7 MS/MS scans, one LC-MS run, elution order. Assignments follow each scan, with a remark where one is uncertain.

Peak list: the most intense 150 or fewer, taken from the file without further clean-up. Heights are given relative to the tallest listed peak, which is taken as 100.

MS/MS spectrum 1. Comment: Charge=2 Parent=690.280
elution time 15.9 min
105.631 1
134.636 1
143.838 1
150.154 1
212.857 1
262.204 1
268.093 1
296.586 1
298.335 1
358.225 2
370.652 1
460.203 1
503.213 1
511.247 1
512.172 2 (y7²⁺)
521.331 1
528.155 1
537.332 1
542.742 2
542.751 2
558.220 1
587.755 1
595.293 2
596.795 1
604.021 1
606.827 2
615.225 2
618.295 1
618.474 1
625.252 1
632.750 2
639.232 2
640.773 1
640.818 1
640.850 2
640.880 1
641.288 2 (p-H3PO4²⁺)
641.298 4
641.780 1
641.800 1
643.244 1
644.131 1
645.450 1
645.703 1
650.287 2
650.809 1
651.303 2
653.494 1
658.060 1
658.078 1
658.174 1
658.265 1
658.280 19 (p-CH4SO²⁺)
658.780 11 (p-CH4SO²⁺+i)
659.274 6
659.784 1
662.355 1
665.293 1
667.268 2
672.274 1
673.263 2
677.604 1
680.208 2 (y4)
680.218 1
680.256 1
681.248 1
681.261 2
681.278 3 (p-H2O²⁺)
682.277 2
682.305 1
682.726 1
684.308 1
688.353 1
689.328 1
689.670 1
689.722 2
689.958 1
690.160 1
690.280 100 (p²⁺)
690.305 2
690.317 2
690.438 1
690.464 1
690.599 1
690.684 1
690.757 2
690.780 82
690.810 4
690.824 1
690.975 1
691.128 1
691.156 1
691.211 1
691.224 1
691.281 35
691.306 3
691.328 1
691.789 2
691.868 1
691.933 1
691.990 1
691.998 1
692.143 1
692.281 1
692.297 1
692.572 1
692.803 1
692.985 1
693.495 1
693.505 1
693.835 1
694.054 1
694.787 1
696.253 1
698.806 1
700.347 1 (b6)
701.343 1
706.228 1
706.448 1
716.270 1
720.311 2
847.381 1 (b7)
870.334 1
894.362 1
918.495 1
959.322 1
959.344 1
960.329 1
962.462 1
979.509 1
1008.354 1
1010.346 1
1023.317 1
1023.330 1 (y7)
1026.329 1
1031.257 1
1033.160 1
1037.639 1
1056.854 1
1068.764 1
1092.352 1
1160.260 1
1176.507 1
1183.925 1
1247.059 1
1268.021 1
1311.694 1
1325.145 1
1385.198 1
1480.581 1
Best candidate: ISRPMDM[Oxidation]Y[Phospho]DR (85%)
Calculated monoisotopic mass: 1378.5411 Da | Share of listed intensity explained: 37% | Bonds covered: 3 of 9 | Neutral mass: 1378.545 Da

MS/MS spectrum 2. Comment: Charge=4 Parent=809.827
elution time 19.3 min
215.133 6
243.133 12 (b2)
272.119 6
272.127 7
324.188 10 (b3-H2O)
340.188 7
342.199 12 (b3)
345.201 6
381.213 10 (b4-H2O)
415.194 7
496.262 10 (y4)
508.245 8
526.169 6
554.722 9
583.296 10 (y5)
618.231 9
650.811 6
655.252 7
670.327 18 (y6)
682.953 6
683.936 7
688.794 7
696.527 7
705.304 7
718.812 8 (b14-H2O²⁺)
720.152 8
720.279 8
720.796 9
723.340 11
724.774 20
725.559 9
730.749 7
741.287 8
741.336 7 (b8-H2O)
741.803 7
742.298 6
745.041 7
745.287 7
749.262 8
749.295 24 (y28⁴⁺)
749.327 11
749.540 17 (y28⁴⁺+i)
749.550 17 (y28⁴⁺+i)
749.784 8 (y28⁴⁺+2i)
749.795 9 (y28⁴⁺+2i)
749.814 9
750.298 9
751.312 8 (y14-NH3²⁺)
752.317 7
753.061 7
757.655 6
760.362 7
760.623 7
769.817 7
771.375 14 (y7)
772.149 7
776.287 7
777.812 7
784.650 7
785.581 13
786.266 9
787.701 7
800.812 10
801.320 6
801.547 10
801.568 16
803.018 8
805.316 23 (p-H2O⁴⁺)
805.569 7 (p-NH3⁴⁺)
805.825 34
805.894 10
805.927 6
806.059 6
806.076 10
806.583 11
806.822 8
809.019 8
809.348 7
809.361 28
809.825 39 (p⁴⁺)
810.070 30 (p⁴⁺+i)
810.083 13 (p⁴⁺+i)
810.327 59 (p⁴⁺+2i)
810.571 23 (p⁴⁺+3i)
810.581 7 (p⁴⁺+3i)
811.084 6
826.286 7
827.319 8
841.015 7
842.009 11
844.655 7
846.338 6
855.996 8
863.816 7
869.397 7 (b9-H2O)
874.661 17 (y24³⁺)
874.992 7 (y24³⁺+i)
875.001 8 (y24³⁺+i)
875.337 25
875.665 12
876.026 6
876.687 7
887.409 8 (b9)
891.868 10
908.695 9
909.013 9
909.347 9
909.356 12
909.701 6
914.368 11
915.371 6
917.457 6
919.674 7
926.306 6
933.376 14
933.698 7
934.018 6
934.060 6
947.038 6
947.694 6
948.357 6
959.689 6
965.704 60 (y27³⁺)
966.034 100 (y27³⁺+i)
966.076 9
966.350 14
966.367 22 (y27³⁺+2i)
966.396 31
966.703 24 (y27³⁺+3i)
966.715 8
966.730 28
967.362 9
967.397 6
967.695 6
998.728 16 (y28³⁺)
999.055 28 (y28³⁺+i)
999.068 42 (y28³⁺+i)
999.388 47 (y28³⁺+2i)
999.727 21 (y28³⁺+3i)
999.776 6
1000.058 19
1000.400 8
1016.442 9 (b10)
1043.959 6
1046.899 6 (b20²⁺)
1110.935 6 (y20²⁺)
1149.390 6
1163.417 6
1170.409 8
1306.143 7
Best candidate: ELVGDTGSQEGDHEPS[Phospho]GSETEEDTSSSPHR (35%); else ELVGDTGSQEGDHEPSGS[Phospho]ETEEDTSSSPHR (25%); else ELVGDTGSQEGDHEPSGSET[Phospho]EEDTSSSPHR (15%); else ELVGDTGS[Phospho]QEGDHEPSGSETEEDTSSSPHR (10%)
The fragments leave the site open.
Neutral mass: 3235.279 Da

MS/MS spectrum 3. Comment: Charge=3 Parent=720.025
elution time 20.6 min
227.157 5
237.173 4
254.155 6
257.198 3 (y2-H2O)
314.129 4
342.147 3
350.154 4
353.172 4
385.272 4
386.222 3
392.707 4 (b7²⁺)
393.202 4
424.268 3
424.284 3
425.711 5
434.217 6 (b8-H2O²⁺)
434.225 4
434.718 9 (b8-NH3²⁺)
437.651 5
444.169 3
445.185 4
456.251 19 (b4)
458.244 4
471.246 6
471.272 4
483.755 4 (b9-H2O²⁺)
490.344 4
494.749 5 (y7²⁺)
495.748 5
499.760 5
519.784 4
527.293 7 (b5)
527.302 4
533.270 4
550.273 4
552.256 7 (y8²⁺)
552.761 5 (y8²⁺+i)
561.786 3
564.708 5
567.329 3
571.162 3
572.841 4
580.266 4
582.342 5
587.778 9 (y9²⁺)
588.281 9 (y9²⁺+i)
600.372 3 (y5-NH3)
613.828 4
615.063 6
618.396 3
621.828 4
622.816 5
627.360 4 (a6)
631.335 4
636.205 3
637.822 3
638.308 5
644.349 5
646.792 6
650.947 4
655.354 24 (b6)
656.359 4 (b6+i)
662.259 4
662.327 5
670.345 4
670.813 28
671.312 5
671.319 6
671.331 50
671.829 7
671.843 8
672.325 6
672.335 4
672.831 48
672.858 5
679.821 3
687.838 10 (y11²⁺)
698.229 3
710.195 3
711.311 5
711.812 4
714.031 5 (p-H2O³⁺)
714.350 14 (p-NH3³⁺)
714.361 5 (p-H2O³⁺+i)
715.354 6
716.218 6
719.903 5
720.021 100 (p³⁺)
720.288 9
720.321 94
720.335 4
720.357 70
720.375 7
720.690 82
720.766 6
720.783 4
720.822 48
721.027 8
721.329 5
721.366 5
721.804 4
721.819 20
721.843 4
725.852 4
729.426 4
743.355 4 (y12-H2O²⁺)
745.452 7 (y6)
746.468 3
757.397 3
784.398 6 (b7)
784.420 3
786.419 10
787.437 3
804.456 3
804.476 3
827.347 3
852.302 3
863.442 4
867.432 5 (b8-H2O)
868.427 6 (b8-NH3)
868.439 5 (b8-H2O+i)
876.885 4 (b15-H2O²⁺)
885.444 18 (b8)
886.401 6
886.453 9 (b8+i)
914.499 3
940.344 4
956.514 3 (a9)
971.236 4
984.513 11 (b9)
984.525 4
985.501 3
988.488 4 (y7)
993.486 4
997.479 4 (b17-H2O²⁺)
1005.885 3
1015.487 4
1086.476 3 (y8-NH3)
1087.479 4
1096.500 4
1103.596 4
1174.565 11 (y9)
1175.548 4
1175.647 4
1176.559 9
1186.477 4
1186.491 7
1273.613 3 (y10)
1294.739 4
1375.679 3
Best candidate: RVEAAQETVADY[Phospho]QQTIKK (99%)
Calculated monoisotopic mass: 2157.0467 Da | Share of listed intensity explained: 28% | Bonds covered: 9 of 17 | Neutral mass: 2157.053 Da

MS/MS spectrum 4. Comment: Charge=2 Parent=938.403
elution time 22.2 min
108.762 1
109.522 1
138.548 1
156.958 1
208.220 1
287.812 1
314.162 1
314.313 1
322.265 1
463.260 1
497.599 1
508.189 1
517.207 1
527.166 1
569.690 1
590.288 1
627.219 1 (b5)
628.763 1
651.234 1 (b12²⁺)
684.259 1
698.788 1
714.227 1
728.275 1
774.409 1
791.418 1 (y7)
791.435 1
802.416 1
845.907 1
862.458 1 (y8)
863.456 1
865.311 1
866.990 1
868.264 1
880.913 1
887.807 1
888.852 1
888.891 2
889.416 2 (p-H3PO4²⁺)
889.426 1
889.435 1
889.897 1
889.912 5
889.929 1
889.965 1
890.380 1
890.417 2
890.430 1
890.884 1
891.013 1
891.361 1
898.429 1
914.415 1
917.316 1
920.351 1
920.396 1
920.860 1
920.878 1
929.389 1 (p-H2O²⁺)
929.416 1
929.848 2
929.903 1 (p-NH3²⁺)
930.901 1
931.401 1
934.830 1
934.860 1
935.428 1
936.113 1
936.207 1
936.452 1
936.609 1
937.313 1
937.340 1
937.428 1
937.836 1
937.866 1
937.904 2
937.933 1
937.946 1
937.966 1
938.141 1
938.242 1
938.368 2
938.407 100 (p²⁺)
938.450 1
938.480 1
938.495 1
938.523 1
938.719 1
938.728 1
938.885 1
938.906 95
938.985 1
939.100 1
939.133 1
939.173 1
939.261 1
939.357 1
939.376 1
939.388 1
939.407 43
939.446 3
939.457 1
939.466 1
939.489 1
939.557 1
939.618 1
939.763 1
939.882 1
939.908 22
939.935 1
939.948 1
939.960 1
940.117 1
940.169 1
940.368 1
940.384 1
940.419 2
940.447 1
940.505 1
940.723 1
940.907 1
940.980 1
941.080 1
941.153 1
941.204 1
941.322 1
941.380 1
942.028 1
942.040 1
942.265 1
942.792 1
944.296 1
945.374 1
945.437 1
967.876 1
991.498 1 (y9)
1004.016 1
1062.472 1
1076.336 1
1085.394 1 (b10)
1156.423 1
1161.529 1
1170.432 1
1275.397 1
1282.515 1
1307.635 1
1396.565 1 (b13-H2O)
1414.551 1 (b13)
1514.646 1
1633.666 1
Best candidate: RSS[Phospho]DTSGNEASEIESVK (35%); else RS[Phospho]SDTSGNEASEIESVK (25%); else RSSDT[Phospho]SGNEASEIESVK (20%); else RSSDTS[Phospho]GNEASEIESVK (5%)
The fragments leave the site open.
Neutral mass: 1874.791 Da

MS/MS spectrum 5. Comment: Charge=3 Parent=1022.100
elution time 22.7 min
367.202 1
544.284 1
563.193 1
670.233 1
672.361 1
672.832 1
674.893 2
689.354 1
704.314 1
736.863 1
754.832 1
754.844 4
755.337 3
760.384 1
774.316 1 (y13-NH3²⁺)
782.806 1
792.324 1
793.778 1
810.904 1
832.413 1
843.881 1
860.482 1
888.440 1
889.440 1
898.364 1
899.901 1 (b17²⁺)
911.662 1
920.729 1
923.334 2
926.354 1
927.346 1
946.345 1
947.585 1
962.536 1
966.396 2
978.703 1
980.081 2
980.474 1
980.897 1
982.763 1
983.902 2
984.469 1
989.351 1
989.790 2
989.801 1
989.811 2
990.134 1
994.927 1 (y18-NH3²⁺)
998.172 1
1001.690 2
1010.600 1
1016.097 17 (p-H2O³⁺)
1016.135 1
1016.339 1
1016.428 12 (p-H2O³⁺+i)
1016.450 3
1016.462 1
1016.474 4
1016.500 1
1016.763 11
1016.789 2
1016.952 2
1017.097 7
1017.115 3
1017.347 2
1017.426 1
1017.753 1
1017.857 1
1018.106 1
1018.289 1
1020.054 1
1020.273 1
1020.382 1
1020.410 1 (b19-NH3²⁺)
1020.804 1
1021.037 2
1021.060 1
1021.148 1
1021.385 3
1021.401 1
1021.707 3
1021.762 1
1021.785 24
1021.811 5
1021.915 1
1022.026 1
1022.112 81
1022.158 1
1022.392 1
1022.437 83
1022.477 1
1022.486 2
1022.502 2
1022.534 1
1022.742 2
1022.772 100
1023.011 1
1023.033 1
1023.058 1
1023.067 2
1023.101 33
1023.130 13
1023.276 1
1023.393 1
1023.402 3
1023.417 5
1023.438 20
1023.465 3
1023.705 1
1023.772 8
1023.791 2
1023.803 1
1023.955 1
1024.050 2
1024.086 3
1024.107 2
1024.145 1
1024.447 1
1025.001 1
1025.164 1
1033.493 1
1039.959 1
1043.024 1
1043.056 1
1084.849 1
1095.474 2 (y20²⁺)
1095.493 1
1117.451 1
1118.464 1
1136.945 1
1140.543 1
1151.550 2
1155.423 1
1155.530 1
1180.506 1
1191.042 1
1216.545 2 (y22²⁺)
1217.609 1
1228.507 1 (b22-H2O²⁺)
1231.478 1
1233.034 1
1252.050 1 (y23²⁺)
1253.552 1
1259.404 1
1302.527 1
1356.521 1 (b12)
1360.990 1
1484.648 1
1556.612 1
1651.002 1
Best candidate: EQS[Phospho]HAEISPPAESGQAVEEC[Carbamidomethyl]KEEGEEK (60%)
Neutral mass: 3063.278 Da

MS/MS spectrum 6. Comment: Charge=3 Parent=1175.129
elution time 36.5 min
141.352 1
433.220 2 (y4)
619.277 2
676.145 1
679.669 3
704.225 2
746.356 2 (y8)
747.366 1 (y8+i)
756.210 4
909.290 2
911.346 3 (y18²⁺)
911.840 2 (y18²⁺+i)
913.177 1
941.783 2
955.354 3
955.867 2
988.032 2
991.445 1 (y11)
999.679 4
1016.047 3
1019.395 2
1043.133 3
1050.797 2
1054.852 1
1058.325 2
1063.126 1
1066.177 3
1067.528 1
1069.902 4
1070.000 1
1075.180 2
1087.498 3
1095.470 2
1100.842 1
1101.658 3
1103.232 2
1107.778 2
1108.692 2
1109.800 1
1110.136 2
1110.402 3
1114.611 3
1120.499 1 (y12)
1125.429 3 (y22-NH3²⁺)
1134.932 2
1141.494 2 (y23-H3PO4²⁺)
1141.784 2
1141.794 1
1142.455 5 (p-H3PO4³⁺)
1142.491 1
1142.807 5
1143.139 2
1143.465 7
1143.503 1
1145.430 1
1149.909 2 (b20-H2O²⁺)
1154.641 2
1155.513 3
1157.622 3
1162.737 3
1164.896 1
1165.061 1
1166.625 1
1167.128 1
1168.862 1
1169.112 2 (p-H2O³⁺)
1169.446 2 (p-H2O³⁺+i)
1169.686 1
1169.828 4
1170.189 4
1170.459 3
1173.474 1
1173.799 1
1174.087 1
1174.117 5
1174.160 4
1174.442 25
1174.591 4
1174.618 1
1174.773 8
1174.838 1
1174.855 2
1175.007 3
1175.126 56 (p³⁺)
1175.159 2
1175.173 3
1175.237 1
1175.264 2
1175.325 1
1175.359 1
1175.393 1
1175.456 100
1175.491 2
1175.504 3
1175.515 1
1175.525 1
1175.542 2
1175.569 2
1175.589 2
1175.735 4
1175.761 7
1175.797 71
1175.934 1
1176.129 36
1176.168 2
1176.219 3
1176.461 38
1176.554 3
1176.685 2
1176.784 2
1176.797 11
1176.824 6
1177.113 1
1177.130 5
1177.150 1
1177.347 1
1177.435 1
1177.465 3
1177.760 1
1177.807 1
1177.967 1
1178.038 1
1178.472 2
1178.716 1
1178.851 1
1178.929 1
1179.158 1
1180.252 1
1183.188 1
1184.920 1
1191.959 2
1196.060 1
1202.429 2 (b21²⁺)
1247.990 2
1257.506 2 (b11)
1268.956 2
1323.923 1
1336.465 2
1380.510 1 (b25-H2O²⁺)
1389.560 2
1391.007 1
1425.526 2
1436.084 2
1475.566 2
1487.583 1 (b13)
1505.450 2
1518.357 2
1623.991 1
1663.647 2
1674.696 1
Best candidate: RGSDAS[Phospho]DFDLLETQSAC[Carbamidomethyl]S[Phospho]DTSESSAAGGQGNSR (15%); else RGSDAS[Phospho]DFDLLETQSAC[Carbamidomethyl]SDTS[Phospho]ESSAAGGQGNSR (15%); else RGS[Phospho]DASDFDLLETQSAC[Carbamidomethyl]S[Phospho]DTSESSAAGGQGNSR (10%); else RGS[Phospho]DASDFDLLETQSAC[Carbamidomethyl]SDTS[Phospho]ESSAAGGQGNSR (10%)
The fragments leave the site open.
Neutral mass: 3522.365 Da

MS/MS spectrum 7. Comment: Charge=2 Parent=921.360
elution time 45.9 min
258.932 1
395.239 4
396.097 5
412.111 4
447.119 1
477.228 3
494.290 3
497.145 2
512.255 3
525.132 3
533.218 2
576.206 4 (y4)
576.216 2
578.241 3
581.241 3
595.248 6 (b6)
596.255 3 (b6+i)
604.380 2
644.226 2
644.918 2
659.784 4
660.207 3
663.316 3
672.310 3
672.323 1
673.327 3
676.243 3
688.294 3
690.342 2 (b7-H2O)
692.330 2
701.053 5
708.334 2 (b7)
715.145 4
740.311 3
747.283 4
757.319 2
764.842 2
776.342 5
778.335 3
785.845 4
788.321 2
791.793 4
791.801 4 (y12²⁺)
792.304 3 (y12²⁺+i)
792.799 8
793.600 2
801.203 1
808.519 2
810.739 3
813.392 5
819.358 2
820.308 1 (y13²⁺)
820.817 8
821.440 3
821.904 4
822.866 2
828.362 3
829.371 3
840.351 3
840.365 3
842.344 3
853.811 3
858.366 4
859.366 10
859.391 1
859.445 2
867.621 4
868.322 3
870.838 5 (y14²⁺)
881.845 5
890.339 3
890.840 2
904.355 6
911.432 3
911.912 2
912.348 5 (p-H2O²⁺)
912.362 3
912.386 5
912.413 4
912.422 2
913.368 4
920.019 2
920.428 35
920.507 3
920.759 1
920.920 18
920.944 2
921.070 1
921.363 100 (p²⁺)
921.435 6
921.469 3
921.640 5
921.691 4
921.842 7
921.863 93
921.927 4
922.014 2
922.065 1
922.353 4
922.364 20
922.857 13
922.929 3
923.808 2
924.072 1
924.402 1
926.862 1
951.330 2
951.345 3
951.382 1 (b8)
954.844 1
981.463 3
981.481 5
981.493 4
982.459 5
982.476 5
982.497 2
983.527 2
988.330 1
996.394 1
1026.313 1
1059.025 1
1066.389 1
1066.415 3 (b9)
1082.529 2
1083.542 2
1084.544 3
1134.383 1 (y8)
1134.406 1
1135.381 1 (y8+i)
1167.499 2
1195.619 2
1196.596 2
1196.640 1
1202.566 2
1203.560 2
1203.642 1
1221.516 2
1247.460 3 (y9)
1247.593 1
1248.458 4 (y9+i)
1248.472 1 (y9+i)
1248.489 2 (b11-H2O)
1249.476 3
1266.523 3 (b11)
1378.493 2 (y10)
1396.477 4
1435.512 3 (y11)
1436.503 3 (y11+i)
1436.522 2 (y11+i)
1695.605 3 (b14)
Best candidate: TTGFGMIY[Phospho]DSLDY[Phospho]AK (90%)
Calculated monoisotopic mass: 1840.7032 Da | Share of listed intensity explained: 24% | Bonds covered: 11 of 14 | Neutral mass: 1840.705 Da

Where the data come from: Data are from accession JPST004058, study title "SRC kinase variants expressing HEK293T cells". This one is from Homo sapiens. Experimental condition: strain: HEK293T; material: cell lysate; extract: TiO2 phosphopeptide enrichment. The proteins were cleaved with trypsin.